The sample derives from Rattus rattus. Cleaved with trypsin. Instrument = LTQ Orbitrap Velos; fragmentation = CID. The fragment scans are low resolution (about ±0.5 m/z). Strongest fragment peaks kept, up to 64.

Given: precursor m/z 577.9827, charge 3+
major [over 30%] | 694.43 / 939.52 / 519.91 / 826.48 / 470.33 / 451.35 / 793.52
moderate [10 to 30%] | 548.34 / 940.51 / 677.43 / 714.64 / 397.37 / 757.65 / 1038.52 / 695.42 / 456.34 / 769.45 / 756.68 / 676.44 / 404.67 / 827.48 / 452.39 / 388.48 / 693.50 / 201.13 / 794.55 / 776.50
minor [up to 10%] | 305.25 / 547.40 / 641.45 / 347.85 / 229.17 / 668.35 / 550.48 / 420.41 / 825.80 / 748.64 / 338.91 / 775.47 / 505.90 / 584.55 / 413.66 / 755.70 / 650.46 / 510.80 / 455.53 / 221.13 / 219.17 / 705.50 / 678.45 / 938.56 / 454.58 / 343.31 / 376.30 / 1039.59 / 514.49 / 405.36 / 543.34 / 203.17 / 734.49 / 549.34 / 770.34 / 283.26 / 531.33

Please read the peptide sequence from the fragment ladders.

Precursor m/z = 577.9827, charge = 3+, neutral mass = 1730.926 Da.

The y series is read from the C-terminus and starts from water plus a proton (19.018):
y1 451.35: +432.33 = K(+304.21)
y3 694.43: +243.08 = a gap (could be D + Q, or E + N, or G + W, or R + S, in either order)
y4 793.52: +99.09 = V
End of the y ladder to MH+: 938.41 = an unassigned stretch

In the b series, reading runs from the N-terminus and begins at a proton (1.007):
b1 420.41: +419.40 = D with the terminal +304.21
b3 668.35: +247.94 = a gap (could be F + T, or M(+15.99) + T, in either order)
b4 769.45: +101.10 = T
b5 826.48: +57.03 = G
b6 939.52: +113.04 = L/I
b7 1038.52: +99.00 = V
Delta (MH+ - H2O - last b): 675.40 = an unassigned stretch

These steps get as far as [iTRAQ8plex]-D[247.94]TGLV[243.08]K[iTRAQ8plex], leaving the gaps open. I and L are not distinguished.

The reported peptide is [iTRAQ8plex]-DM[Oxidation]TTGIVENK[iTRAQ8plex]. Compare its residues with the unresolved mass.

Gap 247.94 -> M[Oxidation]T (248.083)
Gap 243.08 -> EN (243.086)
The whole peptide comes to 1730.933 Da, against 1730.926 measured.

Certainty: secure, 99%
What each peak is:
- 451.35: y1
- 283.26: y2++
- 694.43: y3
- 347.85: y3++
- 793.52: y4
- 397.37: y4++
- 420.41: b1
- 668.35: b3
- 769.45: b4
- 826.48: b5
- 413.66: b5++
- 939.52: b6
- 470.33: b6++
- 1038.52: b7
- 519.91: b7++
- 584.55: b8++
- 641.45: b9++
- 547.40: y2-H2O
- 548.34: y2-NH3
- 676.44: y3-H2O
- 677.43: y3-NH3
- 775.47: y4-H2O
- 776.50: y4-NH3
- 510.80: b7-H2O++
- 452.39: y1 isotope
- 678.45: y3-NH3 isotope
- 695.42: y3 isotope
- 770.34: b4 isotope
- 794.55: y4 isotope
- 827.48: b5 isotope
- 940.51: b6 isotope
- 1039.59: b7 isotope